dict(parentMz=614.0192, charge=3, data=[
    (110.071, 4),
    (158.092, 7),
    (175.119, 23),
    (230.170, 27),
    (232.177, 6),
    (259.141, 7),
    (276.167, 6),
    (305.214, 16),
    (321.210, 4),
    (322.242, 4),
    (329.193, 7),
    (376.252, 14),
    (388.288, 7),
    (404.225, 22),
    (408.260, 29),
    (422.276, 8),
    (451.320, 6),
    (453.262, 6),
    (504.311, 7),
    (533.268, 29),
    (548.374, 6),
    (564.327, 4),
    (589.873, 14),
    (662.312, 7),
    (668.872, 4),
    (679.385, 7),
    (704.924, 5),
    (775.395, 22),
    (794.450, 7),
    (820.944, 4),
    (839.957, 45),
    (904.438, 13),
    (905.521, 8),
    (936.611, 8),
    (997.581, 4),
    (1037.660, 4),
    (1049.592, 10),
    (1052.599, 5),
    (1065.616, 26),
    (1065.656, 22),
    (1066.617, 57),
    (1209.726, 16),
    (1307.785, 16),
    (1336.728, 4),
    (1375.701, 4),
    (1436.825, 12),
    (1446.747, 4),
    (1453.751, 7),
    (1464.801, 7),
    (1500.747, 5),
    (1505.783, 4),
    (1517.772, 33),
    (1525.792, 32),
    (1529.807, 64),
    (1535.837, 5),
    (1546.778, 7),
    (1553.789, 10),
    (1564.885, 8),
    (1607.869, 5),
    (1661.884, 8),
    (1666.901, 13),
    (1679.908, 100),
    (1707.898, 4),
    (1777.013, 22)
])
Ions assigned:
175.12 y1 +R
276.17 y2 +T
404.23 y3 +Q
533.27 y4 +E
662.31 y5 +E
775.40 y6 +L
904.44 y7 +E
1336.73 y8 +K[TMTpro]
668.87 y8^2
1464.80 y9 +Q
376.25 b1 +[TMTpro]-A
504.31 b2 +Q
936.61 b3 +K[TMTpro]
1065.66 b4 +E
589.87 b5^2 +L
1307.79 b6 +E
1436.83 b7 +E
1564.89 b8 +Q
158.09 y1-NH3
259.14 y2-NH3
1037.66 a4
305.21 cleaved tag
Candidate sequences:
* [TMTpro]-AQK[TMTpro]ELEEQTR | secure
Modified residues: a TMTpro tag on the N-terminus and a TMTpro tag on K3
Precursor mass error: +0.6 ppm
Matched intensity: 30%
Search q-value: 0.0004
Protein: Radixin (Rdx, P26043)
Protein positions: 361-370
Organism: Mus musculus
Residues whose order the peaks leave open: none

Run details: Species sampled: Mus musculus. Experimental condition: strain: C57BL/6J; genotype: wild type; mixed in run: ages 6, 15, 24 and 30 months. The digesting enzyme was trypsin. Instrument | Orbitrap Fusion Lumos.